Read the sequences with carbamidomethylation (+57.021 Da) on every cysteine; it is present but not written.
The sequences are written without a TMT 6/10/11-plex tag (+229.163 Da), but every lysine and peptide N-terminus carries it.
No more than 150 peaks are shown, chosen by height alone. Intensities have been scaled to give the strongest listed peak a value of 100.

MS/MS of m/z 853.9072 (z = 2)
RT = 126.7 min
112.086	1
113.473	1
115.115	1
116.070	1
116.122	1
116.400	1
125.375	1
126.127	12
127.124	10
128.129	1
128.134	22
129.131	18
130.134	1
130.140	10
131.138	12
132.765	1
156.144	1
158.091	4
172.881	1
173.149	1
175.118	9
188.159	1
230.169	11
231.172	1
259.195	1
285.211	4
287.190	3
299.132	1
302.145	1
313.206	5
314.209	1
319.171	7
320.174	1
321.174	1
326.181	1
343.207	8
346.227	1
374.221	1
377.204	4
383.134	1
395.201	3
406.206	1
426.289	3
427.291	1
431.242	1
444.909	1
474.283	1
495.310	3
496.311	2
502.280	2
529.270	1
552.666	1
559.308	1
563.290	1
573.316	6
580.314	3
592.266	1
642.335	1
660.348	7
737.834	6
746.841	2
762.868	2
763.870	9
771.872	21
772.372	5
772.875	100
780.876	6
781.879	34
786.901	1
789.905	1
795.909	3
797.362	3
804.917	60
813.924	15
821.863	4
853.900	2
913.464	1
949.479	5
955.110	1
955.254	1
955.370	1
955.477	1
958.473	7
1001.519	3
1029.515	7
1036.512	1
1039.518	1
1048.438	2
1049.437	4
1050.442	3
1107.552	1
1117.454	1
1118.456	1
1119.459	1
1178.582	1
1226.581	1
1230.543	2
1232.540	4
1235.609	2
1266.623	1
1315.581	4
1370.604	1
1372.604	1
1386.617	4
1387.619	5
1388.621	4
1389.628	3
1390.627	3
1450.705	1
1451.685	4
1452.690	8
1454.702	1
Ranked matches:
- GSGAASPSNAPAS[Phospho]PAR (prob. 99%)
Modifications: phosphorylation on S13 | Mass error: +0.6 ppm | Intensity explained: 43% | Protein's organism: Chlamydomonas reinhardtii | Order taken from the database: P7-N9, P11-S13, P14-A15
Fragment annotation:
112.086: Imm-R-NH3
126.127: reporter ion
127.124: reporter ion
128.129: reporter ion
128.134: reporter ion
129.131: reporter ion
130.134: reporter ion
130.140: reporter ion
131.138: reporter ion
158.091: y1-NH3
175.118: y1
230.169: tag ion
231.172: tag ion isotope
259.195: a1
287.190: b1
299.132: internal PSN
326.181: y3-NH3
343.207: y3
346.227: a2
374.221: b2
431.242: b3
474.283: a4
502.280: b4
573.316: b5
580.314: y6-H3PO4
642.335: b6-H2O
660.348: b6
804.917: precursor-H3PO4++
853.900: precursor++
949.479: y10-H3PO4
958.473: b9
1001.519: a10
1029.515: b10
1036.512: y11-H3PO4
1107.552: y12-H3PO4
1117.454: y11-NH3
1118.456: y11-NH3 isotope
1119.459: y11-NH3 2nd isotope
1178.582: y13-H3PO4
1235.609: y14-H3PO4
1266.623: b13-H3PO4
1315.581: y14-H2O

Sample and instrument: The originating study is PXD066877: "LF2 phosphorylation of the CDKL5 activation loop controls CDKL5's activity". organism=Chlamydomonas reinhardtii. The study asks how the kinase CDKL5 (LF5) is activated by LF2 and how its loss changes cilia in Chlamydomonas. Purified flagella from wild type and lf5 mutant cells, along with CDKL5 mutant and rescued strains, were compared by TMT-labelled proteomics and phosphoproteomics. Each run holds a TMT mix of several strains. Recorded for this sample: method: TMT 6-plex, Q Exactive Plus. Proteolytic enzyme: trypsin. Ions fragmented via HCD.